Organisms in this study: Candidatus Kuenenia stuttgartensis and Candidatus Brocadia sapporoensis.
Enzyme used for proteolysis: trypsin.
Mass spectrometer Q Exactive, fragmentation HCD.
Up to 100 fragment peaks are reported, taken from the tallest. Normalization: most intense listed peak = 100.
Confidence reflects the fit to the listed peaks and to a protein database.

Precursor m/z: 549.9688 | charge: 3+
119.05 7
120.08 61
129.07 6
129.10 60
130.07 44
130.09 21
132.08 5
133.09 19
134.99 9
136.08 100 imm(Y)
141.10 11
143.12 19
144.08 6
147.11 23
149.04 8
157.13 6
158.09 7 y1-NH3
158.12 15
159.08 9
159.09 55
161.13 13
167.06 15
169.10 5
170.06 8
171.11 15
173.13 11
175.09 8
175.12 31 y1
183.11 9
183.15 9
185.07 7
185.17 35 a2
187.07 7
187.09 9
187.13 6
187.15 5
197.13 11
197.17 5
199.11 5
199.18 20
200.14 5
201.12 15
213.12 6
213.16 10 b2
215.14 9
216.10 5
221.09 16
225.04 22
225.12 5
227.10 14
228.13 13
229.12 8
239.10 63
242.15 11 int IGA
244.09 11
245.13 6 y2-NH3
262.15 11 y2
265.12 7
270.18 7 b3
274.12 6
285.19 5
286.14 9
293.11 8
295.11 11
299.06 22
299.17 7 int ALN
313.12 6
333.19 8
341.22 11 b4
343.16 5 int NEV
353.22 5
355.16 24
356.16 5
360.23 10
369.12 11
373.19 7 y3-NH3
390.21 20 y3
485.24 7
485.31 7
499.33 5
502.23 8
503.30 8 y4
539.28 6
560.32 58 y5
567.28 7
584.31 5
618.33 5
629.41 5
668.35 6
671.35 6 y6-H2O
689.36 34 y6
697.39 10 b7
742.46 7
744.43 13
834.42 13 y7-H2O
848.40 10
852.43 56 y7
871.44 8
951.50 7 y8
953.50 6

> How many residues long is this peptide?
15 residues.

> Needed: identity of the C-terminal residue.
Arginine [R].

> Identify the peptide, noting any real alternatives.
VIGALNEVYEGIQSR (90%)

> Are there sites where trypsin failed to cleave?
Missed cleavages: none.

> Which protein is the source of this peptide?
Methionine synthase (KsCSTR_46610, Q1PW72, Kuenenia stuttgartiensis), residues 204 to 218.

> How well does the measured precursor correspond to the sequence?
The expected m/z is 549.9615, making the error +13.2 ppm.

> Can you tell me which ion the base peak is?
m/z 136.08 = imm(Y); the immonium ion of tyrosine.